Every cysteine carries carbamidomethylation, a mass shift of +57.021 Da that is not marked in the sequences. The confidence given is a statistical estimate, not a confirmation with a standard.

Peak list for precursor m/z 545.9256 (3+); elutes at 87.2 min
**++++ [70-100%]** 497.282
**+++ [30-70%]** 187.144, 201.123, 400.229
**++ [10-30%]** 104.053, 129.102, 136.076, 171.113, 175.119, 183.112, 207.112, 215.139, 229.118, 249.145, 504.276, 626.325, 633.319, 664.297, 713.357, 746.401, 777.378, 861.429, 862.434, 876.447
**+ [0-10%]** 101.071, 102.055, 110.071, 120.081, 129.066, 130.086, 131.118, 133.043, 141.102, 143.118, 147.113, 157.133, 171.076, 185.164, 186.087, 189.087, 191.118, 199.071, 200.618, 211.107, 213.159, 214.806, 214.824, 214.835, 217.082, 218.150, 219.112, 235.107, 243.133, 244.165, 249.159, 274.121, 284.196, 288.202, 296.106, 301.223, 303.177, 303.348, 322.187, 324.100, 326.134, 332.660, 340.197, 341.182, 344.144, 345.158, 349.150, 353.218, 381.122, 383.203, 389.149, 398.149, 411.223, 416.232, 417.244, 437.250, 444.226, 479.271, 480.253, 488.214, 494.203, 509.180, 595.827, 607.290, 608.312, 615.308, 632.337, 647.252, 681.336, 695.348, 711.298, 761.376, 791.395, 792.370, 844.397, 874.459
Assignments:
m/z 175.12: y1
m/z 303.18: y3
m/z 400.23: y4
m/z 200.62: y4^2
m/z 497.28: y5
m/z 249.15: y5^2
m/z 626.33: y6
m/z 713.36: y7
m/z 844.40: y8
m/z 171.11: b2
m/z 284.20: b3
m/z 444.23: b4
m/z 607.29: b5
m/z 792.37: b7
m/z 383.20: y4-NH3
m/z 480.25: y5-NH3
m/z 608.31: y6-H2O
m/z 695.35: y7-H2O
m/z 143.12: a2
m/z 416.23: a4
m/z 345.16: internal ALC
m/z 349.15: internal YGQ
m/z 381.12: internal CYG
m/z 494.20: internal LCYG
m/z 509.18: internal CYGQ
m/z 101.07: Q immonium
m/z 102.06: E immonium
m/z 104.05: M immonium
m/z 133.04: C(cam) immonium
m/z 136.08: Y immonium
Match: VALCYGQMSEPPGAR
Confidence in the match: 99%
Theoretical neutral mass: 1634.7545 Da; Precursor error: +0.3 ppm; Residues the ladder does not order: V1-A2, G6-Q7, G13-A14

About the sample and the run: The sample: organism: microbial mat metagenome (Epsilon- and Gammaproteobacteria); material: filamentous microbial biofilm; setting: shallow-water marine gas vent, about 3 m depth; extract: total protein, Laemmli buffer and urea, in-gel trypsin digest; method: label-free nanoLC-MS/MS, C18, Q Exactive HF, data-dependent acquisition. Digestion protease: trypsin.